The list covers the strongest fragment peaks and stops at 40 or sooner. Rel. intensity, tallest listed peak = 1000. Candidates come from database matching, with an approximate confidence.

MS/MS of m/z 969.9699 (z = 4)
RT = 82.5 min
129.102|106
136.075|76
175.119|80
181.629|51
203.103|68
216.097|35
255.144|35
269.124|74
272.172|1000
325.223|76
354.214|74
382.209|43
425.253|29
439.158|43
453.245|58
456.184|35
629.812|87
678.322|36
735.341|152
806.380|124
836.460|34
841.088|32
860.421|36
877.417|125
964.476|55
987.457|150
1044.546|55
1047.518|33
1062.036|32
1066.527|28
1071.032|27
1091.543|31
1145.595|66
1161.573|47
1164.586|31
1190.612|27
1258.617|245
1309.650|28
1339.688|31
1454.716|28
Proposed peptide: GSNGSAPVKPTNQATLNTSSNLYGMGAPGGGLAAGYQDPR
Reliability: 90%
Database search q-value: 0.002
Protein: YTH domain-containing protein ECT2 (ECT2, Q9LJE5)
Position in protein: 203-242
Taxon: Arabidopsis thaliana
Neutral mass: 3875.850 Da
Peaks accounted for:
y2: 272.172
y13: 1258.617
y6: 735.341
y8: 877.417
y7: 806.380
y13^2: 629.812
y1: 175.119
imm. Y: 136.075
int. PVK: 325.223
int. PGGG: 269.124
int. PGGGLA: 453.245
y12: 1161.573
int. PGGGL: 382.209
y5: 678.322
b6-H2O: 456.184
y2-NH3: 255.144
int. TN: 216.097
y10: 1047.518
b14: 1309.650

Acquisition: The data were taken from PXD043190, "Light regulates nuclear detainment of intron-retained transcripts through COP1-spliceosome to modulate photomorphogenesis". The sample derives from Arabidopsis thaliana. Recorded for this sample: genotype: DCS3 overexpression (HA tag); treatment: immunoprecipitation bait DCS3 (HA tag). The sample was digested using trypsin. The peptide ions were fragmented by HCD; the mass spectrometer was Orbitrap Fusion.